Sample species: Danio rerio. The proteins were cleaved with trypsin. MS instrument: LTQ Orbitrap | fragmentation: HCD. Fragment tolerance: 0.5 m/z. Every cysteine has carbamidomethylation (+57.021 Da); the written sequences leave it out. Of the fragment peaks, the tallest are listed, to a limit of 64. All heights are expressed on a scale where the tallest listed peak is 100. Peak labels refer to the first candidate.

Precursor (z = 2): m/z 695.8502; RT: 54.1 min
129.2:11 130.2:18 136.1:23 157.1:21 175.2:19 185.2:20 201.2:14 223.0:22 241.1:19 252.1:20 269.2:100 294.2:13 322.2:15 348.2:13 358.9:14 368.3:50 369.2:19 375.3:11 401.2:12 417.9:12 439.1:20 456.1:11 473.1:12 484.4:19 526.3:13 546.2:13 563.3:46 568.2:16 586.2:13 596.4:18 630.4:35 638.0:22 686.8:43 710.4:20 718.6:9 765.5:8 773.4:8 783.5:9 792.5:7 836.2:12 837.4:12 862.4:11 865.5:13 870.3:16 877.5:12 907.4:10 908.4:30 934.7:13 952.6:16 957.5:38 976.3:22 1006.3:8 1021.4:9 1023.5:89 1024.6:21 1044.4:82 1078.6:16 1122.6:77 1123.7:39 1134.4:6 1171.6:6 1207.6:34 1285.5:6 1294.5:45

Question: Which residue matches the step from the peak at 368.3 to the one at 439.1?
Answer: The residue mass of alanine (A) is 71.0, which matches the gap of 70.8.

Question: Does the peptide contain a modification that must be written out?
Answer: The answer is no.

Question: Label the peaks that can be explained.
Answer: b2 (269.2) | y9 (1023.5) | y10 (1122.6) | b3 (368.3) | precursor-H2O^2 (686.8) | y10+i (1123.7) | y11^2 (630.4) | immonium Y (136.1) | b9-H2O (976.3) | y9+i (1024.6) | b4 (439.1) | y4 (484.4) | a2 (241.1) | y1-NH3 (130.2) | y8 (952.6) | b5 (526.3) | y7 (865.5) | y1-H2O (129.2) | b8 (907.4) | y6 (718.6)

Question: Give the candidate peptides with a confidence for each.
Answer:
- MHVASFAYSHIK (confidence 99%)

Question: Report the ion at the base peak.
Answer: The annotation at m/z 269.2 is b2, which stands for the first 2 residues (MH), charge 1+.

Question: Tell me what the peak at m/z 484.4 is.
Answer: That peak, m/z 484.4, is y4: the last 4 residues (SHIK), charge 1+.